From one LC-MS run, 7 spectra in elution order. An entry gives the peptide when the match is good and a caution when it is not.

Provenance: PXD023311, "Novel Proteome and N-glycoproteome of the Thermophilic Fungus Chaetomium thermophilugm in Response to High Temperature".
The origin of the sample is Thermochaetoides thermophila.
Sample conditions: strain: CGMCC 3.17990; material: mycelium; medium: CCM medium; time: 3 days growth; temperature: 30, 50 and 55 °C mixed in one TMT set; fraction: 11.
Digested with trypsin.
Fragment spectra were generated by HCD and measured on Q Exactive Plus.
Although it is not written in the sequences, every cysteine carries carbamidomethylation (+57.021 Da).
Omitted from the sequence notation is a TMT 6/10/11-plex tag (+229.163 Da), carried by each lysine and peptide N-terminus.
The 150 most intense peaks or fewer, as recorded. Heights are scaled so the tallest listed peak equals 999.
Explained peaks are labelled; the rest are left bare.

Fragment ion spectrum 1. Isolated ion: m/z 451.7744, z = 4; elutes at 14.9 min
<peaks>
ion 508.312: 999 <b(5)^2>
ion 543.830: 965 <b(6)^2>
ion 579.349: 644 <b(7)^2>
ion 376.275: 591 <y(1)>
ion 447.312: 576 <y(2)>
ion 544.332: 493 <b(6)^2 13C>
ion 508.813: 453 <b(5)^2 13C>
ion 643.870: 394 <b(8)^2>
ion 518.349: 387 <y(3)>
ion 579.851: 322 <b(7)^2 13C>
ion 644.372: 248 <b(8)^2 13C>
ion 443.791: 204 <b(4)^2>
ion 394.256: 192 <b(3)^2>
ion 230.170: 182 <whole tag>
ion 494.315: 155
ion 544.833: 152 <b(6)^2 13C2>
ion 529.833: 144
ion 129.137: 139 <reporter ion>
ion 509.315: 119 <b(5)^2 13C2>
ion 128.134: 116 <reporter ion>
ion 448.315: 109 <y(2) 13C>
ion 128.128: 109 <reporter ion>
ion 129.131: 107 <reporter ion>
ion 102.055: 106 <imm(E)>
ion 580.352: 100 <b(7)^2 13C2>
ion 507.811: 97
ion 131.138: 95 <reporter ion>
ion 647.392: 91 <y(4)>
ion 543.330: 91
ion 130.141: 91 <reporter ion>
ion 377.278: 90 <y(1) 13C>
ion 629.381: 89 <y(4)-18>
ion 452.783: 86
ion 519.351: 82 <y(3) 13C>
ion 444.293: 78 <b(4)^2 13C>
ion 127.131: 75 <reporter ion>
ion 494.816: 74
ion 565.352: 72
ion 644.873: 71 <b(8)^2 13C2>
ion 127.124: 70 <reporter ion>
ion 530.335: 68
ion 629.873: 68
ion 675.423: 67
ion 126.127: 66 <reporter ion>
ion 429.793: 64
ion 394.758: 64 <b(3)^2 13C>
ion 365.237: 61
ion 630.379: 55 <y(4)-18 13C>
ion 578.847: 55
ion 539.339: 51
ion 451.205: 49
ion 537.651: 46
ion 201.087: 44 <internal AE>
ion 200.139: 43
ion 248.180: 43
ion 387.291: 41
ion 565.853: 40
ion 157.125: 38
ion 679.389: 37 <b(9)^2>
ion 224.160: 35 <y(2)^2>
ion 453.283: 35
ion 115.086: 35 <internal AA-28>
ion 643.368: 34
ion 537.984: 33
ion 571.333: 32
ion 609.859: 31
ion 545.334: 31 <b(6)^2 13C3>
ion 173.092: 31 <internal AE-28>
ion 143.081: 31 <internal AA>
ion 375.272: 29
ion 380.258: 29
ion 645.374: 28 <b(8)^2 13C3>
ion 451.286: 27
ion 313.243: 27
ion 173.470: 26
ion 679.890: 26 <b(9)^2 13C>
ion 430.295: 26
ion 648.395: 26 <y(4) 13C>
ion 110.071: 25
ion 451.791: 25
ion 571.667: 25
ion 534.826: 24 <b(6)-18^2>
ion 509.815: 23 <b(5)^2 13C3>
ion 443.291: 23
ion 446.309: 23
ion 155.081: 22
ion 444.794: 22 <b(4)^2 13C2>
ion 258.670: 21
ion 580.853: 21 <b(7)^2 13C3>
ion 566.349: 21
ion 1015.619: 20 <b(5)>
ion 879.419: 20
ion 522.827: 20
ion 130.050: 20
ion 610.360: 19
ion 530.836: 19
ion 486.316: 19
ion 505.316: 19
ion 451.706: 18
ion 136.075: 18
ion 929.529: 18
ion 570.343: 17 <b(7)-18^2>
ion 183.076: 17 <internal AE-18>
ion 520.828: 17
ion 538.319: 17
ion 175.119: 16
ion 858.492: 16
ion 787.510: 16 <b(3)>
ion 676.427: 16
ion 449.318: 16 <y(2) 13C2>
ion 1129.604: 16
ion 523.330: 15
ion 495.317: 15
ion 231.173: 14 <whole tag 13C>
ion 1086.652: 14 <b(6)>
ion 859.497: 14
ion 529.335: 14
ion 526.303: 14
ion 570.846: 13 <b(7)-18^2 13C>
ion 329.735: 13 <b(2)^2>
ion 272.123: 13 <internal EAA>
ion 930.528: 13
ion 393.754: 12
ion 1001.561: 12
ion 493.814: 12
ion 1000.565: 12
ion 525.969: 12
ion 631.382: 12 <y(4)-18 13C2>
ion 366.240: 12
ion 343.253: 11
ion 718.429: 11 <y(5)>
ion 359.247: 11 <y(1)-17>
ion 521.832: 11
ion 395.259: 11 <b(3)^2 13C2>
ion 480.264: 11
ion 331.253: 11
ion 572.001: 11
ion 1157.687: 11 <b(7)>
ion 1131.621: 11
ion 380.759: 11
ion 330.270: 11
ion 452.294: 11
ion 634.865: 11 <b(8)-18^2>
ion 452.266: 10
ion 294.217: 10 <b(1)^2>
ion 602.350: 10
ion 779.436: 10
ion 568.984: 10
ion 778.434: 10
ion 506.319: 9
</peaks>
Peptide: KAEVEAAEAAK
P(correct): 0.99
Source protein: beta-glucosidase (CTHT_0070390, G0SHK8)
Species: Chaetomium thermophilum
Stretches of unproven order: none

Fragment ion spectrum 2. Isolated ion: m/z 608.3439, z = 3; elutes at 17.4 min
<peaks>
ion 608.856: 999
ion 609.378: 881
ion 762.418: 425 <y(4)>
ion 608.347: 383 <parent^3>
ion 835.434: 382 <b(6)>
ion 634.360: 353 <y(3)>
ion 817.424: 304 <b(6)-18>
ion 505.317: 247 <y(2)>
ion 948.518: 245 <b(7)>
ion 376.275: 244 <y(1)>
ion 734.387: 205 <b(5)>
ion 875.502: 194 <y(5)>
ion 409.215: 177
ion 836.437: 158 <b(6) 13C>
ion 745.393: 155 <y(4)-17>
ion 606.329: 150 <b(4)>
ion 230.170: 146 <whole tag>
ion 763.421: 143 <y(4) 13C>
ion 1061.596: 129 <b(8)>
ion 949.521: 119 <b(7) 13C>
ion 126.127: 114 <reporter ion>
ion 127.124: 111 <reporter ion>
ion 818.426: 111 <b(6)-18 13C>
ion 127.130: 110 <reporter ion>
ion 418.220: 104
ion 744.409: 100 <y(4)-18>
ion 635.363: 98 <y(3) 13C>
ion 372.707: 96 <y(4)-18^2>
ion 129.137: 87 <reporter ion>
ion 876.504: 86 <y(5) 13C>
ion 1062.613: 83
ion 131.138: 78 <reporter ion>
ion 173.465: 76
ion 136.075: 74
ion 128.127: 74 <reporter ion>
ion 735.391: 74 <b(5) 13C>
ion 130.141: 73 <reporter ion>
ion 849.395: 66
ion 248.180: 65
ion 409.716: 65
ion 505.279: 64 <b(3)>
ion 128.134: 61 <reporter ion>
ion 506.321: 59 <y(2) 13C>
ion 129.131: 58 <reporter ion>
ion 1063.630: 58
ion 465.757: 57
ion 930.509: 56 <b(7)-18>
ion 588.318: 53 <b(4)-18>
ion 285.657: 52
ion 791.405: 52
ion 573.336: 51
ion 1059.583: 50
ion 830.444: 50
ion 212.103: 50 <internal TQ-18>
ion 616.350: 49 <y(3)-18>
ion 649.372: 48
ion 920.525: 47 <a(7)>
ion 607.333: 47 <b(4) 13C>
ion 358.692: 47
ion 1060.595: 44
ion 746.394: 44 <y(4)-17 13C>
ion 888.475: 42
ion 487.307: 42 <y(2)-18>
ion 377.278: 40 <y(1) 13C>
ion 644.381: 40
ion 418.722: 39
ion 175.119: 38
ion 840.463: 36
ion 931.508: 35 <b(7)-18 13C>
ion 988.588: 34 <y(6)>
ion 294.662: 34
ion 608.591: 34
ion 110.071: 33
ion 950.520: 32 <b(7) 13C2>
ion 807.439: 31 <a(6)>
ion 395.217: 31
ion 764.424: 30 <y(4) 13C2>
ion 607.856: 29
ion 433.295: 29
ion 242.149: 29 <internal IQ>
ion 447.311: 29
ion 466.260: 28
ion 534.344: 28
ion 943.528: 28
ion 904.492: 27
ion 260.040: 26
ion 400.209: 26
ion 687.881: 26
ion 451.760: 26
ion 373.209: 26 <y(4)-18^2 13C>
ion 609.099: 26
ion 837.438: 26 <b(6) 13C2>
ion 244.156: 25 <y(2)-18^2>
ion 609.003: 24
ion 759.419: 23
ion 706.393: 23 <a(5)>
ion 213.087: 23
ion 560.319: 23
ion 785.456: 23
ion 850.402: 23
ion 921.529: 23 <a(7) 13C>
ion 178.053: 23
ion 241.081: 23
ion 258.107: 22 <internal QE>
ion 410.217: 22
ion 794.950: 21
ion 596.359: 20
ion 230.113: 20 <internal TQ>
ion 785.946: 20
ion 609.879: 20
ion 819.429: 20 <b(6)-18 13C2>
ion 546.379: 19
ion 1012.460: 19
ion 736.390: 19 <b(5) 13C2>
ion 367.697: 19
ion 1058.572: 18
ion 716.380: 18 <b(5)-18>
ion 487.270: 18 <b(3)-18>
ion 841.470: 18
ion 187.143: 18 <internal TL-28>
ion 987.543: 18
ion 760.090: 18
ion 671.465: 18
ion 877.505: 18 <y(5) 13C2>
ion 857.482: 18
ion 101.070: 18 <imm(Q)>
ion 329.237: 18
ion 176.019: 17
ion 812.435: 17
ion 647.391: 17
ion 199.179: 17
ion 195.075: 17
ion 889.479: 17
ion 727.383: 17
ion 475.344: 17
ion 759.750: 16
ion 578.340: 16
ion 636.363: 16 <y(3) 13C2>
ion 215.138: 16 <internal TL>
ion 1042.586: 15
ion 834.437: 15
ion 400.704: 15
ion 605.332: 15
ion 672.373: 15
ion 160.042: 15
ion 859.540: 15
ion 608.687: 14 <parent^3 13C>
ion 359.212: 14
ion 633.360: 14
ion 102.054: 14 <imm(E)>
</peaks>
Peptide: SSTTQTLIQEEK
P(correct): 0.99
Source protein: Sm protein B (CTHT_0072980, G0SHQ3)
Species: Chaetomium thermophilum
Stretches of unproven order: S1-T3

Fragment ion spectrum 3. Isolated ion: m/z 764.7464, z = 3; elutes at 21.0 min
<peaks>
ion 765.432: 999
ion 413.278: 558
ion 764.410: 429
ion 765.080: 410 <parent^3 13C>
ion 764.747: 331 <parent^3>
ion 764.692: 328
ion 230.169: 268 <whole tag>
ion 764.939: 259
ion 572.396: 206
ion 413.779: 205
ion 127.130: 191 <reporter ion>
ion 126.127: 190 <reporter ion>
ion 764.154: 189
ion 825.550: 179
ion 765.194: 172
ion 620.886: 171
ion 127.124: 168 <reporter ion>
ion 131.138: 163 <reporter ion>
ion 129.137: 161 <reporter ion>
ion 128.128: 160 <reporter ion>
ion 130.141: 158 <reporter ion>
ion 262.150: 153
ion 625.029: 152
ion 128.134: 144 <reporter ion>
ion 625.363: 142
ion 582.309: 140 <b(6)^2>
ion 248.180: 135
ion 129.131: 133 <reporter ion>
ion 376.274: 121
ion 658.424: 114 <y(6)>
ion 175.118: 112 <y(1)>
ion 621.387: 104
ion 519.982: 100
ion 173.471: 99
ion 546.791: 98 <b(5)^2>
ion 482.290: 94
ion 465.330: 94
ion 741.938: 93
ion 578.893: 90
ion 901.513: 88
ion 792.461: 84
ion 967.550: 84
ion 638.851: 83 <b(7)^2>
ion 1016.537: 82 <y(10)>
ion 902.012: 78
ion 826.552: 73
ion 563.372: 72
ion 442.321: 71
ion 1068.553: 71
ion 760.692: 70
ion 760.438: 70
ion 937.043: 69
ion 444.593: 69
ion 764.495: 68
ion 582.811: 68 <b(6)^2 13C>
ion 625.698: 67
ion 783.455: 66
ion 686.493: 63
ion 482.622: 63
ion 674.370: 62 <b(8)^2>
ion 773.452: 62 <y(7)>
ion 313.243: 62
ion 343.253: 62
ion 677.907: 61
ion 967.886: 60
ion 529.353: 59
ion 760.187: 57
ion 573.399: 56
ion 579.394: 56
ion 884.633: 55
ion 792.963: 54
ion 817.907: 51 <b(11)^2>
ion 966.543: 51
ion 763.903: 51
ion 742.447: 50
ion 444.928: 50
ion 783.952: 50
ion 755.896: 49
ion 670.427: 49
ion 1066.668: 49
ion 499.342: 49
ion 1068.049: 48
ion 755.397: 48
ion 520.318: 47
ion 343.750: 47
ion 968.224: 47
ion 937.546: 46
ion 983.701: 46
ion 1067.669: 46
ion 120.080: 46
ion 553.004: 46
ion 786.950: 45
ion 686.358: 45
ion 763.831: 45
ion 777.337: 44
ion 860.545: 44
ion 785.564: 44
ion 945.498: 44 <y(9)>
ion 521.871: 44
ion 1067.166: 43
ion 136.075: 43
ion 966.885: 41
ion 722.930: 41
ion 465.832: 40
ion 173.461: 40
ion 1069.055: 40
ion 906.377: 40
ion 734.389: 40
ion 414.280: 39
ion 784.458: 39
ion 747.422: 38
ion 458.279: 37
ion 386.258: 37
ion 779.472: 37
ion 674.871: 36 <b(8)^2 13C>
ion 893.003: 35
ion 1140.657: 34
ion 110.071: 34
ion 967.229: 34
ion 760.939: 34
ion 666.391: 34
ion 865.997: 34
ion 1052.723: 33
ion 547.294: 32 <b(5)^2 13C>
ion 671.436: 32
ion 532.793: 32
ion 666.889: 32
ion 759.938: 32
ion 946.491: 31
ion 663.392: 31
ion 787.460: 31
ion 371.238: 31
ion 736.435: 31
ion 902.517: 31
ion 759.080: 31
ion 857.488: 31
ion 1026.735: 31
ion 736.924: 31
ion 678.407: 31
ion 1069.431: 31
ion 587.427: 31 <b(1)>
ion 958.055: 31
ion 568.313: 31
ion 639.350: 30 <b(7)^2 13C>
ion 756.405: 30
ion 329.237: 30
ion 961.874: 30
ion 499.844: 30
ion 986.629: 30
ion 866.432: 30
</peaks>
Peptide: KSCEEAIAGDN[+0.9840]SGLLLR
P(correct): 0.85
Source protein: Elongation factor Tu (CTHT_0065730, G0SGB5)
Species: Chaetomium thermophilum
Stretches of unproven order: S2-E5, G9-D10, S12-L16

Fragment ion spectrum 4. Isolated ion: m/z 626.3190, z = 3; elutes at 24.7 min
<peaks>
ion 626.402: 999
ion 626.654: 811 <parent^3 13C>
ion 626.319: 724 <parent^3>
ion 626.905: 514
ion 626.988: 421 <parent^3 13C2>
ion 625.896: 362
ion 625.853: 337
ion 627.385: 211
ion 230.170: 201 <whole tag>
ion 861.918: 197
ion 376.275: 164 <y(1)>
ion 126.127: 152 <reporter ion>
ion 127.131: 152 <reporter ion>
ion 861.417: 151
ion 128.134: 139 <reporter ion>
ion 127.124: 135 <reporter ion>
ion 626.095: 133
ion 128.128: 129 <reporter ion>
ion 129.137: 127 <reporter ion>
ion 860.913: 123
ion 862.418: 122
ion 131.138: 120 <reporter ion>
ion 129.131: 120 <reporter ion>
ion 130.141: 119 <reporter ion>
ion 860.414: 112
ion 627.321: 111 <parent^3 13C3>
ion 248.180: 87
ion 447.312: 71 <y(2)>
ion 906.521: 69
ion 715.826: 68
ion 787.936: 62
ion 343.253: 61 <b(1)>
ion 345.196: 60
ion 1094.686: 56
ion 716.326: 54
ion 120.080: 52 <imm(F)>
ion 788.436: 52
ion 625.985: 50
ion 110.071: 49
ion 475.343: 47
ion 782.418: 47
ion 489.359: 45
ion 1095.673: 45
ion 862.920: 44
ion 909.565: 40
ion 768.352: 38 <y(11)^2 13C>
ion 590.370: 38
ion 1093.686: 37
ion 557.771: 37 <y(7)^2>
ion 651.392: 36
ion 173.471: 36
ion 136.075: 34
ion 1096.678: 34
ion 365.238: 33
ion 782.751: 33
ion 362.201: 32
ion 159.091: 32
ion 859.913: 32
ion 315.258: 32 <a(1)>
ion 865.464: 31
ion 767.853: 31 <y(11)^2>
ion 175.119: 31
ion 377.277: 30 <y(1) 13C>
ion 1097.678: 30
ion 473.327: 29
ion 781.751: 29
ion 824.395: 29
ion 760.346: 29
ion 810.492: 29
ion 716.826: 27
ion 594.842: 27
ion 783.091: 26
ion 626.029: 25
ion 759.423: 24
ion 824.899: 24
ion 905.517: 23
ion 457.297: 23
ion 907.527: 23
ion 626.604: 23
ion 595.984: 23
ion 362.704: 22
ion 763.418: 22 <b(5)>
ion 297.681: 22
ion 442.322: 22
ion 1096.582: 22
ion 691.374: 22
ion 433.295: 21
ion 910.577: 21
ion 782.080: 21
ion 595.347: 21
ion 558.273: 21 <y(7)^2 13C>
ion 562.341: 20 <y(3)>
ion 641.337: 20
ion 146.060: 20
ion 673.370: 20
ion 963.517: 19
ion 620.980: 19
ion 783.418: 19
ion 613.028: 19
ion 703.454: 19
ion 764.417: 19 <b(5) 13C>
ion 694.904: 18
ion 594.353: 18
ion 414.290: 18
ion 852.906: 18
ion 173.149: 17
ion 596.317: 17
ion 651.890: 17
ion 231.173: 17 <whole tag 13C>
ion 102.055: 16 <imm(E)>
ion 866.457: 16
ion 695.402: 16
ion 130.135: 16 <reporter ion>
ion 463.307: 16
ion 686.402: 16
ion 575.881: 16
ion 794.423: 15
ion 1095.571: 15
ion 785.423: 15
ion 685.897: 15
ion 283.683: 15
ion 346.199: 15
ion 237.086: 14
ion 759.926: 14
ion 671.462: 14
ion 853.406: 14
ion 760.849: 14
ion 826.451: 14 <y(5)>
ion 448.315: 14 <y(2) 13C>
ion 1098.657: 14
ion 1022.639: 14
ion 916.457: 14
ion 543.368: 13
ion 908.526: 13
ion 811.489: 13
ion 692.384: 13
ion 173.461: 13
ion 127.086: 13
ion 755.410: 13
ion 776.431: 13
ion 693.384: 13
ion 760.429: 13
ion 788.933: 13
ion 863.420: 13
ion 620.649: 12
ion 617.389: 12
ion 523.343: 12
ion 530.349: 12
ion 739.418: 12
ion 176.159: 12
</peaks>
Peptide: LGFSEQCIEDAK with a sodium ion in place of a proton (+21.982 Da); the site is not settled
P(correct): 0.90
Source protein: Succinate--CoA ligase [ADP-forming] subunit beta, mitochondrial (CTHT_0005390, G0RY46)
Species: Chaetomium thermophilum

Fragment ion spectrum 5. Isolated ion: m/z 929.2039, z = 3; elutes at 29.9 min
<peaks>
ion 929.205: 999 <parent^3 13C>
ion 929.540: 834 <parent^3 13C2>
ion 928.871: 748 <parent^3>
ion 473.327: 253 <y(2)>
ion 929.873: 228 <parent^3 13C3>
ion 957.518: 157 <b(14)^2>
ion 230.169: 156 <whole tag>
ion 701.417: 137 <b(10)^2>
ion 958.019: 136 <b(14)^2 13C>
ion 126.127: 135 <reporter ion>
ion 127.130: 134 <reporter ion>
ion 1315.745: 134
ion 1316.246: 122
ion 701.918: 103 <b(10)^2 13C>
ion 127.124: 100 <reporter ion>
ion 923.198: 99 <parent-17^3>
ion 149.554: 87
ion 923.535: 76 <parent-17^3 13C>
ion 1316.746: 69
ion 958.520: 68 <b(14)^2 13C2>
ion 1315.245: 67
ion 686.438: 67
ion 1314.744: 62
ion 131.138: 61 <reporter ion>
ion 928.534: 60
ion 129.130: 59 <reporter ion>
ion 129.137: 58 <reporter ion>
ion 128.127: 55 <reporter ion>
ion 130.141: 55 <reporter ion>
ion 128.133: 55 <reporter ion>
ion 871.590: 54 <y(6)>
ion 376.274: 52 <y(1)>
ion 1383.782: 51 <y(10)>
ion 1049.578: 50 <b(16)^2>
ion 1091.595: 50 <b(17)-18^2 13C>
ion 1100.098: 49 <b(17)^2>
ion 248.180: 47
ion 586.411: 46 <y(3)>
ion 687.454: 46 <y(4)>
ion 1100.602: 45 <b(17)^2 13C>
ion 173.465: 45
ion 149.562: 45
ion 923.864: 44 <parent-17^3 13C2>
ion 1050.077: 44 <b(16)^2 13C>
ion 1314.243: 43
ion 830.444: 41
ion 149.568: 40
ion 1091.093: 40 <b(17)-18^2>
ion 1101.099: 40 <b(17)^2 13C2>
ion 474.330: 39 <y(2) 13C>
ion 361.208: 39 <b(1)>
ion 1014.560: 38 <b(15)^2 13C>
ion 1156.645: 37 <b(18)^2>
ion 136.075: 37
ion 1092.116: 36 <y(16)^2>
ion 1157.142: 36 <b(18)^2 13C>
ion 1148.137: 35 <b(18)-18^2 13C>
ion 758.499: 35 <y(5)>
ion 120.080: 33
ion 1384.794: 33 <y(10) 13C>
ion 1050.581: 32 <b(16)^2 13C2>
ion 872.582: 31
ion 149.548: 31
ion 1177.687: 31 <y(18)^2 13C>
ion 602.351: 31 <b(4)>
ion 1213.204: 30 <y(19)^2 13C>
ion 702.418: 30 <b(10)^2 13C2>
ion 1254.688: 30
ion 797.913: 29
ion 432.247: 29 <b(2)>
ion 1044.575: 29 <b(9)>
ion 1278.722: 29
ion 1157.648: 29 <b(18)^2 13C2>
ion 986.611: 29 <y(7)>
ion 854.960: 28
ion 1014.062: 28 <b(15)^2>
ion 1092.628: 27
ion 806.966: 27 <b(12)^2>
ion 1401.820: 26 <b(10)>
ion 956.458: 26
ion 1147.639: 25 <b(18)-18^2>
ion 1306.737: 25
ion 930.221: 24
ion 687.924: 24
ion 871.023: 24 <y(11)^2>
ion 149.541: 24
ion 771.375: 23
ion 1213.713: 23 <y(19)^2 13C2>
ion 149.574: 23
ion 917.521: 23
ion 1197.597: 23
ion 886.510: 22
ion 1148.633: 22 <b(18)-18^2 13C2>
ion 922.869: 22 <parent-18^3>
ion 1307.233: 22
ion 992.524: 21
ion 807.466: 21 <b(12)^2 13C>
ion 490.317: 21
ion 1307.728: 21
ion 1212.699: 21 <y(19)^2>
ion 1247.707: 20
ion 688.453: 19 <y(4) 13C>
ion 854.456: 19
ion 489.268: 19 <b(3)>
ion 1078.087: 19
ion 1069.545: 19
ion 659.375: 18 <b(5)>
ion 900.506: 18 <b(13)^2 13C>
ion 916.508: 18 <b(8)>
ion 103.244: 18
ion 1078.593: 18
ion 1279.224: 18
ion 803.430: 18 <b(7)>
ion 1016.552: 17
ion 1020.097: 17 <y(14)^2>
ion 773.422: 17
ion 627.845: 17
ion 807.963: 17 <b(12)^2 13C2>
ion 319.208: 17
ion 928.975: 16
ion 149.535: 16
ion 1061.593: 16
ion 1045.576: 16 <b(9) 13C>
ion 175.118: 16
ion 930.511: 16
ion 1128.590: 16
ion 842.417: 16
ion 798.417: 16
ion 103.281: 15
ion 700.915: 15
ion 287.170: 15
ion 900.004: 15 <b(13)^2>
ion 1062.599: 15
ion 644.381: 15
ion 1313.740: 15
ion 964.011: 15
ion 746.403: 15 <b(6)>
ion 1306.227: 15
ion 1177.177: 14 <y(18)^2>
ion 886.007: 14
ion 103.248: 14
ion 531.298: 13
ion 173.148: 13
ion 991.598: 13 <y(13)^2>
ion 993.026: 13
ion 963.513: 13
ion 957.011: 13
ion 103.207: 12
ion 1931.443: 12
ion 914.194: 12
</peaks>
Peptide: MAGLGSGLQKPNWDLATLPK as its M+1 isotope
P(correct): 0.99
Source protein: ATP-dependent RNA helicase DBP2 (DBP2, G0SFM2)
Species: Chaetomium thermophilum
Stretches of unproven order: P11-N12

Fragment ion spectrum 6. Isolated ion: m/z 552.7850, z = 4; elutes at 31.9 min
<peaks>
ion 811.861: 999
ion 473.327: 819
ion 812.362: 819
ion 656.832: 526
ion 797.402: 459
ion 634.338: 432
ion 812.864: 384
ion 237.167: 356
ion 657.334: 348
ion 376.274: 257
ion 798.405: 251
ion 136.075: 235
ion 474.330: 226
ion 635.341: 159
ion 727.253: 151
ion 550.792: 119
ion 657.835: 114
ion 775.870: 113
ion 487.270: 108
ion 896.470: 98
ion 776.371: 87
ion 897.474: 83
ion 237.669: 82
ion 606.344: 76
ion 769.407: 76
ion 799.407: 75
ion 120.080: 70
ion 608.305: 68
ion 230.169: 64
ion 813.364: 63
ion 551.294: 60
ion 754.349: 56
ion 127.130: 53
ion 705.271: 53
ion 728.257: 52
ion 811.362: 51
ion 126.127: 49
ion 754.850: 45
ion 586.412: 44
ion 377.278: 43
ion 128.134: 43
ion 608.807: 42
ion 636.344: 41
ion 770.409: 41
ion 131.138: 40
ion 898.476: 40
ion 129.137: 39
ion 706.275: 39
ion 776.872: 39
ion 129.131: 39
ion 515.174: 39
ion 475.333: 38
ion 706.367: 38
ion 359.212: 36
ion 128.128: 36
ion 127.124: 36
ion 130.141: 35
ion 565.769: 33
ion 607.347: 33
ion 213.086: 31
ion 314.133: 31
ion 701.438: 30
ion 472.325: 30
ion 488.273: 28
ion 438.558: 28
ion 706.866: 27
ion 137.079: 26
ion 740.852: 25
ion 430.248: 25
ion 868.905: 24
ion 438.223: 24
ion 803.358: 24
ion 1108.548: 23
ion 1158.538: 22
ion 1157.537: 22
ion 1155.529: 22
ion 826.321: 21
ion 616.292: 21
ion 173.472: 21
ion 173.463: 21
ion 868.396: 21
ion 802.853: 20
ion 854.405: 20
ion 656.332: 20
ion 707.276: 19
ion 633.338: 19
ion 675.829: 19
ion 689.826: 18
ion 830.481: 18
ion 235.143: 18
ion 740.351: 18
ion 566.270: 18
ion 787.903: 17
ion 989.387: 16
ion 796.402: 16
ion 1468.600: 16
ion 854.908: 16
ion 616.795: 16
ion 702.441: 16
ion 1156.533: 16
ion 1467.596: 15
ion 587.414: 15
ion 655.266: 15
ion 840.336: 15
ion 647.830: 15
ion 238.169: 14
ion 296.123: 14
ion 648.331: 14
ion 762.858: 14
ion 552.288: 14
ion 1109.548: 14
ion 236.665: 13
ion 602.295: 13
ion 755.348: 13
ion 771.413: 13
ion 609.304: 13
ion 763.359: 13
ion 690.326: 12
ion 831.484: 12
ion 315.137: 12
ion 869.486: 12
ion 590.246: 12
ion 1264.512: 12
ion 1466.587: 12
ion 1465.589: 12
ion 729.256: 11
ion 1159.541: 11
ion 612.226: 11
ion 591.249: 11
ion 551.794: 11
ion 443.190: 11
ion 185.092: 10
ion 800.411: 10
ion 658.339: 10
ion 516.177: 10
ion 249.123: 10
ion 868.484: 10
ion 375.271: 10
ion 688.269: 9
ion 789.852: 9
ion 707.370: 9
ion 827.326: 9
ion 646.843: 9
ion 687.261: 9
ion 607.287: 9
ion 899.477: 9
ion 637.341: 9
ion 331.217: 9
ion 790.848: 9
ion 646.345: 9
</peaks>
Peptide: no peptide assigned

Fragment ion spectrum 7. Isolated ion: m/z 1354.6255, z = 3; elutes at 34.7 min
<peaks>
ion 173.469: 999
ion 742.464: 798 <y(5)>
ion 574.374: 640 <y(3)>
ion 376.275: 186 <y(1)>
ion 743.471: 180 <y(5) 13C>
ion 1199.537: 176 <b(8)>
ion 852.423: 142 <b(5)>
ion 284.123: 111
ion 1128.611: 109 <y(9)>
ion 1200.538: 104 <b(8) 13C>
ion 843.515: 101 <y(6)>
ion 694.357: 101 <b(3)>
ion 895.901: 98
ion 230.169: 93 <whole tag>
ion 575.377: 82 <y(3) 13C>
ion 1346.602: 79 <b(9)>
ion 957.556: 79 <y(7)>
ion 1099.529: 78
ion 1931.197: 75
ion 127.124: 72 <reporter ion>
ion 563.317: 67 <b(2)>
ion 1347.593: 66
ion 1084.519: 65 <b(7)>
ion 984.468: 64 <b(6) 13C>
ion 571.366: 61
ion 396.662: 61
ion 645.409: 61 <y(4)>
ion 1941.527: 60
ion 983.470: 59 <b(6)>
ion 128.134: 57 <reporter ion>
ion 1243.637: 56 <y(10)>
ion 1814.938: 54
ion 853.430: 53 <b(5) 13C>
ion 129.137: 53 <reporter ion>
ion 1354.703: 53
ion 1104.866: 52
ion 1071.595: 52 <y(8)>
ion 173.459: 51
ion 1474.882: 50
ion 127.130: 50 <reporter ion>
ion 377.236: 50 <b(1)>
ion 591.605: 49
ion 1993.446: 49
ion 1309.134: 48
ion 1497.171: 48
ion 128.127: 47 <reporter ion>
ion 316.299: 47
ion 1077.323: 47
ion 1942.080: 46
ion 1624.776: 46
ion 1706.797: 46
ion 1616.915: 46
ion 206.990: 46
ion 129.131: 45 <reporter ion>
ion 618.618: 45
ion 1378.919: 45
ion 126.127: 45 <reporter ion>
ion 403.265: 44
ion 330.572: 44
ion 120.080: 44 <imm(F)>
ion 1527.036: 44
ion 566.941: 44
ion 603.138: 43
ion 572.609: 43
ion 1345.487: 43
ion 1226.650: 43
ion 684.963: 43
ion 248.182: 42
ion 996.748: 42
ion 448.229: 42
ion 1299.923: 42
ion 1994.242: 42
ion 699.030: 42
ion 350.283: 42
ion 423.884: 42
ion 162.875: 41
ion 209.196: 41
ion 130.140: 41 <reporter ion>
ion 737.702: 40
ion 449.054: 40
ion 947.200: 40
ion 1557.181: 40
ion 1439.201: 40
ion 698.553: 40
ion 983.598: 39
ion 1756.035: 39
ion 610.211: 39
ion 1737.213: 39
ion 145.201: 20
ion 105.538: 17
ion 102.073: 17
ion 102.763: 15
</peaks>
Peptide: FWMGTMTDFGCNLGP[+15.9949]EGSLYCFDGNNTPAPTK as its M+2 isotope
P(correct): 0.90
Source protein: SMP-30/Gluconolactonase/LRE-like region domain-containing protein (CTHT_0024290, G0S5C2)
Species: Chaetomium thermophilum
Stretches of unproven order: G4-T5, G10-F22, P30-T31